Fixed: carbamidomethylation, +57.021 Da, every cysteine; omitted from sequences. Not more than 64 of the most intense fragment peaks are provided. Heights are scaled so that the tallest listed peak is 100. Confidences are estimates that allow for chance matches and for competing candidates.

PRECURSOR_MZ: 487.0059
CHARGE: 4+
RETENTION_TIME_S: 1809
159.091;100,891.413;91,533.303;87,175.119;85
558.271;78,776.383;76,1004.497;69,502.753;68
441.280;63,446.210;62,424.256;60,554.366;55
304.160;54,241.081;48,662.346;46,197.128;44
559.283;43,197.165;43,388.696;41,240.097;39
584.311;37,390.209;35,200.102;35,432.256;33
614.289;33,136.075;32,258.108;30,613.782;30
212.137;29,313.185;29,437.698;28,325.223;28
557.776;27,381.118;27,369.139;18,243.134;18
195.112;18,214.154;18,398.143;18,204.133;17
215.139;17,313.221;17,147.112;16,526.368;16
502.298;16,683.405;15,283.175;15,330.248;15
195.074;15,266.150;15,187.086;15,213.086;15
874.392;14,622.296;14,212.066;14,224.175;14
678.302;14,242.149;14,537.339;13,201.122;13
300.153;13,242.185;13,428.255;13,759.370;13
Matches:
  KIAQLEEQLDNETKER at M+1	fairly confident
PTMs: none
Formula: C81H138N24O31
Calculated mass: 1942.9960 Da
Share of listed intensity explained: 64%
Organism: Homo sapiens
Residues the ladder does not order: K1-I2, E7-Q8
Marked peaks:
891.413  y7
533.303  y4
175.119  y1
558.271  y9-NH3++
776.383  y6
1004.497  y8
502.753  y8++
441.280  b4
446.210  y7++
424.256  b4-NH3
554.366  b5
304.160  y2
662.346  y5
388.696  y6++
240.097  internal-EQ-H2O
200.102  internal-AQ
432.256  y3
258.108  internal-EQ
212.137  b4-H2O++
313.185  internal-IAQ
437.698  y7-NH3++
557.776  y9-H2O++
243.134  internal-LE
214.154  internal-QL-CO
215.139  internal-LE-CO
313.221  b3
526.368  a5
683.405  b6
874.392  y7-NH3
622.296  y10-H2O++
224.175  b2-H2O
242.149  internal-QL
537.339  b5-NH3
242.185  b2

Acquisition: The sample is from Homo sapiens. Conditions of this sample: clinical group: rheumatoid arthritis; material: CD4+ T cells; treatment: tocilizumab; time: 4 months; method: LC-MS/MS Q Exactive. MS/MS fragmentation: HCD.